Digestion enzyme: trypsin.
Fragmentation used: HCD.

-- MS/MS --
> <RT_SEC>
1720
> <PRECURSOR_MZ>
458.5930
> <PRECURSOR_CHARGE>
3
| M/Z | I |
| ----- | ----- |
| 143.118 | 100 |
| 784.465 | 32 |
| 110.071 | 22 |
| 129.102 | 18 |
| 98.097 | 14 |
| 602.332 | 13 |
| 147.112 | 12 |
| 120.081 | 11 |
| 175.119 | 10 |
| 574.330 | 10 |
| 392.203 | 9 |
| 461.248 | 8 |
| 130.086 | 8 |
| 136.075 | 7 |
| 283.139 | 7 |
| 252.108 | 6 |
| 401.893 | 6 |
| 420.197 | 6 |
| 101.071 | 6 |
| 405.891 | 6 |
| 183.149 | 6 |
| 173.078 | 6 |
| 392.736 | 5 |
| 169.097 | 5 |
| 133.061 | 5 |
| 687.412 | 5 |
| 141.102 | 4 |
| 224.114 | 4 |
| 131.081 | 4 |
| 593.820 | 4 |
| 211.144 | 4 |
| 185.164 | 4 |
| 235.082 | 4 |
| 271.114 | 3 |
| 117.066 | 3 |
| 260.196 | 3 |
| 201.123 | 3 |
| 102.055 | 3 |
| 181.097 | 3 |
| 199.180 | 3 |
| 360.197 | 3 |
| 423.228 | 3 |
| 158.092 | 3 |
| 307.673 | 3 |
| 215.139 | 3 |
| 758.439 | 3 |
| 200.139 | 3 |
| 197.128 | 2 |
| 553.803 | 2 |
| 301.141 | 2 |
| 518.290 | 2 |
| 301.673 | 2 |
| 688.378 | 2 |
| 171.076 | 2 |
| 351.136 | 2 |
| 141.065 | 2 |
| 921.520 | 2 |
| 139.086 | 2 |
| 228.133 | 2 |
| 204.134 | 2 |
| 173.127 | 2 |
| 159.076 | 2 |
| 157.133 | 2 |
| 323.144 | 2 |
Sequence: (cam)-LPANHPLLTGQR - fairly high
Modifications: carbamidomethylation on the N-terminus
Molecular formula: C60H100N20O17
Calculated monoisotopic mass: 1372.7575 Da
Matched intensity: 65%
Bond coverage: 10 of 11
Precursor neutral mass: 1372.757 Da
Identified fragments: 175.119 y1+; 360.197 y3+; 461.248 y4+; 574.330 y5+; 687.412 y6+; 784.465 y7+; 392.736 y7++; 921.520 y8+; 518.290 y9++; 553.803 y10++; 602.332 y11++; 401.893 y11+++; 158.092 y1-NH3+; 593.820 y11-NH3++; 143.118 a1+; 131.081 int TG-CO; 141.065 int TG-H2O; 141.102 int PA-CO; 159.076 int TG; 169.097 int PA; 183.149 int PL-CO; 197.128 int LT-H2O; 211.144 int PL; 215.139 int LT; 224.114 int NH-CO; 252.108 int NH; 283.139 int PAN; 323.144 int ANH; 420.197 int PANH; 101.071 immonium Q; 110.071 immonium H